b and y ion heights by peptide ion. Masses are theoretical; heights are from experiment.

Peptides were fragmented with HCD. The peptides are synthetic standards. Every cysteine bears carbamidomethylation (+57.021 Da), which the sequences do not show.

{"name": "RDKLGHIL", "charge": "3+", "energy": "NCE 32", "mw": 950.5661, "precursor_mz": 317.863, "peakList": [[132.102, 29, "y1"], [245.186, 4, "y2"], [272.135, 61, "b2"], [354.201, 100, "b6++"], [400.230, 33, "b3"], [439.266, 6, "y4"], [513.314, 6, "b4"], [570.336, 10, "b5"], [707.395, 9, "b6"]]}

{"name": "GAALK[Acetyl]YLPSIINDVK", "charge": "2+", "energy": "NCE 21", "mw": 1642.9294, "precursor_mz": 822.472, "peakList": [[147.113, 3, "y1"], [200.103, 6, "b3"], [246.181, 3, "y2"], [313.187, 11, "b4"], [361.208, 2, "y3"], [475.251, 6, "y4"], [483.293, 35, "b5"], [588.335, 6, "y5"], [646.356, 28, "b6"], [666.382, 12, "y11++"], [701.419, 1, "y6"], [722.924, 15, "y12++"], [758.443, 6, "y13++"], [759.440, 56, "b7"], [788.451, 3, "y7"], [856.493, 2, "b8"], [885.504, 100, "y8"], [998.588, 33, "y9"], [1056.609, 3, "b10"], [1161.651, 55, "y10"], [1169.693, 3, "b11"], [1331.757, 15, "y11"], [1398.763, 1, "b13"], [1497.831, 2, "b14"]]}

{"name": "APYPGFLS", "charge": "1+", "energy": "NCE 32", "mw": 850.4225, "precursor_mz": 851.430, "peakList": [[169.097, 17, "b2"], [219.134, 4, "y2"], [332.160, 10, "b3"], [366.202, 3, "y3"], [423.224, 2, "y4"], [429.213, 5, "b4"], [520.277, 100, "y5"], [633.303, 10, "b6"], [683.340, 14, "y6"], [746.387, 8, "b7"], [780.393, 4, "y7"]]}

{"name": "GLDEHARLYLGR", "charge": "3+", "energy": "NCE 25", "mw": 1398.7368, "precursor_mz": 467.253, "peakList": [[171.113, 7, "b2"], [175.119, 2, "y1"], [286.140, 3, "b3"], [345.224, 1, "y3"], [389.240, 3, "y6++"], [390.193, 2, "b7++"], [424.759, 8, "y7++"], [446.735, 1, "b8++"], [493.288, 14, "y8++"], [508.288, 2, "y4"], [552.241, 2, "b5"], [557.809, 17, "y9++"], [615.323, 100, "y10++"], [621.372, 1, "y5"]]}

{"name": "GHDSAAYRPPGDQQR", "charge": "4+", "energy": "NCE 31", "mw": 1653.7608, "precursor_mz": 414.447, "peakList": [[175.119, 38, "y1"], [195.088, 51, "b2"], [270.114, 6, "b6++"], [303.178, 27, "y2"], [310.115, 24, "b3"], [397.147, 33, "b4"], [399.199, 18, "y7++"], [429.696, 28, "b8++"], [431.236, 45, "y3"], [468.184, 49, "b5"], [477.249, 27, "y8++"], [478.223, 19, "b9++"], [533.254, 6, "y14+++"], [539.221, 24, "b6"], [546.263, 20, "y4"], [555.260, 15, "b11++"], [558.781, 100, "y9++"], [594.299, 72, "y10++"], [603.284, 12, "y5"], [612.773, 8, "b12++"], [700.337, 12, "y6"], [797.390, 25, "y7"], [799.377, 12, "y14++"]]}

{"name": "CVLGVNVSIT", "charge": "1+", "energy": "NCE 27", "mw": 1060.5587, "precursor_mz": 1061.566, "peakList": [[260.106, 40, "b2"], [373.190, 32, "b3"], [430.212, 65, "b4"], [529.280, 67, "b5"], [643.323, 60, "b6"], [742.392, 100, "b7"], [802.467, 19, "y8"], [829.424, 37, "b8"], [942.508, 47, "b9"]]}

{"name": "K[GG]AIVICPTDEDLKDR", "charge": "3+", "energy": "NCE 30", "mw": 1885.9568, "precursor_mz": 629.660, "peakList": [[175.119, 19, "y1"], [266.166, 5, "y4++"], [290.146, 4, "y2"], [314.182, 32, "b2"], [388.201, 5, "y6++"], [400.228, 4, "b6++"], [418.241, 7, "y3"], [427.266, 40, "b3"], [445.714, 6, "y7++"], [526.335, 32, "b4"], [531.325, 18, "y4"], [544.765, 67, "y9++"], [624.780, 67, "y10++"], [639.419, 53, "b5"], [646.352, 17, "y5"], [681.322, 20, "y11++"], [730.856, 24, "y12++"], [775.394, 20, "y6"], [787.398, 36, "y13++"], [799.449, 29, "b6"], [822.917, 14, "y14++"], [890.421, 38, "y7"], [991.469, 22, "y8"], [1088.522, 100, "y9"], [1248.552, 18, "y10"], [1361.637, 8, "y11"]]}

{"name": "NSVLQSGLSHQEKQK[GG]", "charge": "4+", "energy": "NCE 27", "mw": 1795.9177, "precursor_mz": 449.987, "peakList": [[131.081, 3, "y1++"], [202.082, 20, "b2"], [261.156, 16, "y1"], [301.151, 42, "b3"], [371.200, 14, "y8+++"], [389.214, 4, "y2"], [414.235, 13, "b4"], [419.218, 6, "y10+++"], [456.238, 28, "y6++"], [461.904, 5, "y11+++"], [499.599, 8, "y12+++"], [499.754, 24, "y7++"], [517.309, 8, "y3"], [556.296, 33, "y8++"], [576.294, 4, "b11++"], [584.807, 46, "y9++"], [628.323, 100, "y10++"], [629.325, 23, "b6"], [646.352, 15, "y4"], [692.352, 28, "y11++"], [748.894, 17, "y12++"], [774.410, 9, "y5"]]}

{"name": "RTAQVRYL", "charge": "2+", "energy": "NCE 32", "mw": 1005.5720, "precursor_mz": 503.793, "peakList": [[132.102, 16, "y1"], [229.130, 6, "b4++"], [295.165, 30, "y2"], [329.193, 10, "b3"], [356.714, 100, "b6++"], [438.246, 31, "b7++"], [451.266, 5, "y3"], [457.252, 62, "b4"], [550.335, 5, "y4"], [556.320, 31, "b5"], [678.393, 20, "y5"], [749.430, 47, "y6"], [850.478, 74, "y7"]]}

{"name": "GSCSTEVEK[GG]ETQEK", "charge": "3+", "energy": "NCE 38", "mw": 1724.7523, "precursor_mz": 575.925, "peakList": [[145.061, 43, "b2"], [147.113, 30, "y1"], [253.134, 1, "y4++"], [276.155, 37, "y2"], [305.091, 8, "b3"], [392.123, 2, "b4"], [404.214, 22, "y3"], [438.725, 13, "y6++"], [503.246, 6, "y7++"], [505.262, 100, "y4"], [552.780, 10, "y8++"], [617.302, 9, "y9++"], [634.304, 97, "y5"], [667.825, 3, "y10++"], [711.341, 5, "y11++"], [876.442, 56, "y6"], [1005.485, 55, "y7"], [1104.553, 31, "y8"], [1233.596, 12, "y9"], [1334.643, 6, "y10"]]}

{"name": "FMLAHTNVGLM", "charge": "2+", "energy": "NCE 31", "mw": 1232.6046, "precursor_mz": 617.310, "peakList": [[150.058, 87, "y1"], [263.142, 25, "y2"], [279.116, 11, "b2"], [320.164, 4, "y3"], [392.200, 3, "b3"], [408.197, 3, "b7++"], [486.242, 8, "b9++"], [600.296, 9, "b5"], [701.344, 8, "b6"], [771.382, 5, "y7"], [815.387, 17, "b7"], [842.419, 6, "y8"], [914.455, 28, "b8"], [955.503, 17, "y9"], [971.477, 100, "b9"], [1084.561, 26, "b10"], [1086.543, 4, "y10"]]}

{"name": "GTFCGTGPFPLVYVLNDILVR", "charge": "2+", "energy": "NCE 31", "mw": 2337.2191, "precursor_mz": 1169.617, "peakList": [[159.076, 3, "b2"], [175.119, 27, "y1"], [274.187, 9, "y2"], [306.145, 3, "b3"], [387.271, 16, "y3"], [466.175, 4, "b4"], [500.355, 35, "y4"], [523.197, 3, "b5"], [615.382, 11, "y5"], [681.266, 3, "b7"], [707.427, 5, "y12++"], [729.425, 23, "y6"], [780.961, 2, "y13++"], [842.509, 34, "y7"], [925.387, 3, "b9"], [941.578, 28, "y8"], [1104.641, 67, "y9"], [1135.524, 2, "b11"], [1203.710, 33, "y10"], [1234.593, 1, "b12"], [1316.794, 8, "y11"], [1413.846, 100, "y12"], [1560.915, 7, "y13"], [1657.968, 38, "y14"], [1714.989, 34, "y15"], [1816.037, 5, "y16"]]}

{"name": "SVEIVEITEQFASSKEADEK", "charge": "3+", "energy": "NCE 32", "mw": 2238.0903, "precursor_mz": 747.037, "peakList": [[147.113, 53, "y1"], [187.108, 90, "b2"], [276.155, 31, "y2"], [316.150, 100, "b3"], [391.182, 15, "y3"], [429.234, 30, "b4"], [719.357, 55, "y6"], [735.341, 47, "y13++"], [791.883, 35, "y14++"], [806.389, 12, "y7"], [856.405, 48, "y15++"], [871.477, 12, "b8"], [893.421, 39, "y8"], [905.939, 45, "y16++"], [962.481, 26, "y17++"], [964.458, 37, "y9"], [982.478, 19, "b18++"], [1027.002, 30, "y18++"], [1111.527, 44, "y10"], [1239.585, 24, "y11"], [1368.628, 18, "y12"], [1469.675, 28, "y13"]]}